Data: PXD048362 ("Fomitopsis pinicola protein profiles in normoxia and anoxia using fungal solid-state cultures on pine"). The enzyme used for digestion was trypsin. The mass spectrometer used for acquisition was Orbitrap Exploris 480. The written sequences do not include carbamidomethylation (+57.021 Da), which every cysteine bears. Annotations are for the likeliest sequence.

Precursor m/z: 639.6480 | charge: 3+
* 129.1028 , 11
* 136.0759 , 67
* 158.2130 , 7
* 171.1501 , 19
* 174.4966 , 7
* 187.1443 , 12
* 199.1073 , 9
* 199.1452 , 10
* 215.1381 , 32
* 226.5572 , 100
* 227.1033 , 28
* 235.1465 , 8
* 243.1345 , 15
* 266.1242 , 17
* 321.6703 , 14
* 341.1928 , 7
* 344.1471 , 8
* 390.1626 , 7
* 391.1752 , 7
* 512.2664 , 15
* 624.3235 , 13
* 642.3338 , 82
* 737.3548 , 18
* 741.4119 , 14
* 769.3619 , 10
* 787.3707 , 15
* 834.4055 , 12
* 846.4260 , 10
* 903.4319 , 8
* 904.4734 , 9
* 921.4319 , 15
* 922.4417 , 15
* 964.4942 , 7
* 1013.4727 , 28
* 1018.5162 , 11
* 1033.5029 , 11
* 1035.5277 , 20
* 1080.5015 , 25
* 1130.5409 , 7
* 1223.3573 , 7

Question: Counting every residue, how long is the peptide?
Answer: 17 residues.

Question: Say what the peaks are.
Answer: 341.1928 y3 +HGK, 642.3338 y6 +PFG, 321.6703 y6(2+), 741.4119 y7 +V, 904.4734 y8 +Y, 1033.5029 y9 +E, 1130.5409 y10 +P, 266.1242 b2 +HQ, 512.2664 b4 +FV, 787.3707 b7 +STS, 1013.4727 b9 +PE, 129.1028 y1-18, 769.3619 b7-18, 199.1073 internal PE-28, 227.1033 internal PE, 390.1626 internal PEY, 136.0759 imm. Y

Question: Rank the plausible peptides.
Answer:
1. HQFVSTSPEYVPFGHGK, probability 0.99